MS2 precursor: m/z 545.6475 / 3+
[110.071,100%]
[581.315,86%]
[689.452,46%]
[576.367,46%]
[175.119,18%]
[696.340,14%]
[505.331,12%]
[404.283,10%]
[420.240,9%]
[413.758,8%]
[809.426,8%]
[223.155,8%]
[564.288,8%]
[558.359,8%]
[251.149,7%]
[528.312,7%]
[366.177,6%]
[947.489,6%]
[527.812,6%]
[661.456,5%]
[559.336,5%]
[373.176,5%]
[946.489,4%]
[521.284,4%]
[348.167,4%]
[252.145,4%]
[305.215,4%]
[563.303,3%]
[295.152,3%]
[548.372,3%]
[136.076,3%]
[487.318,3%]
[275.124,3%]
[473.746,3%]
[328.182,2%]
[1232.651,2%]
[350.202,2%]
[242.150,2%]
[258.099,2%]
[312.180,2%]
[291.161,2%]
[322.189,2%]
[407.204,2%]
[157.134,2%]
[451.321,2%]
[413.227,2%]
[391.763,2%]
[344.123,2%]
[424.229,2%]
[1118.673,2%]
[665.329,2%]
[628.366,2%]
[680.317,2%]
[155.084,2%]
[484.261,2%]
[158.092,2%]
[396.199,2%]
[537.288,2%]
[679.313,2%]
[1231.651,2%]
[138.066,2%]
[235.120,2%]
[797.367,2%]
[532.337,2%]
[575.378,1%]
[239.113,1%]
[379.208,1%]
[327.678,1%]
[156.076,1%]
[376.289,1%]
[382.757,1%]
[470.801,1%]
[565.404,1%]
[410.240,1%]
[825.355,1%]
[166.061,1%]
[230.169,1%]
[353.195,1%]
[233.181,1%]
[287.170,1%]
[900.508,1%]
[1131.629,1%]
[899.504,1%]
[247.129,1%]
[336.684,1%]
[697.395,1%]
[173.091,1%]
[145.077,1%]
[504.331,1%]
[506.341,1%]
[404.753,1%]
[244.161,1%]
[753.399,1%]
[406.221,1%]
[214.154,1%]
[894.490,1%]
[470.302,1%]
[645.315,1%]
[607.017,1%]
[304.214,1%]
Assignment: (tmtpro)-VTAIHIDPATHR
Chance of being right: 0.99
Modified residues: a TMTpro tag on the N-terminus
Molecular formula: C66[13C]7H120N20[15N]2O20
Theoretical neutral mass: 1633.9225 Da
Mass error: -1.1 ppm
Bonds covered: 11 of 11
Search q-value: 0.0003
Protein match: Fatty acid synthase (FASN, P49327)
Precursor neutral mass: 1633.921 Da
Peaks accounted for: immonium H 110.071, y1-17 158.092, TA internal 173.091, y1 175.119, IH-28 internal 223.155, TH internal 239.113, IH internal 251.149, y5^2 291.161, y2-17 295.152, intact tag 305.215, y2 312.180, AIH internal 322.189, HID internal 366.177, a1 376.289, y3-17 396.199, b1 404.283, b5-18^2 404.753, PATH internal 407.204, y3 413.227, b5^2 413.758, b6^2 470.302, y8^2 473.746, y4 484.261, b2-18 487.318, b2 505.331, y9-18^2 521.284, b7^2 527.812, b7^2 iso1 528.312, a3 548.372, b3-18 558.359, y5-18 563.303, y5-17 564.288, b3 576.367, y5 581.315, a4 661.456, y6-17 679.313, b4 689.452, y6 696.340, y7 809.426, y8 946.489, y11 1231.651, y11 iso1 1232.651

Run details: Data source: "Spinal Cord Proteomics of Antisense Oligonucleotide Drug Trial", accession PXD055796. Sample from Homo sapiens. Recorded for this sample: run type: fraction series; material: spinal cord tissue; extract: high-pH reversed-phase peptide fraction; fraction: 87. The digest was prepared with trypsin. The fragmentation method was HCD, and the measurements were made on Orbitrap Astral.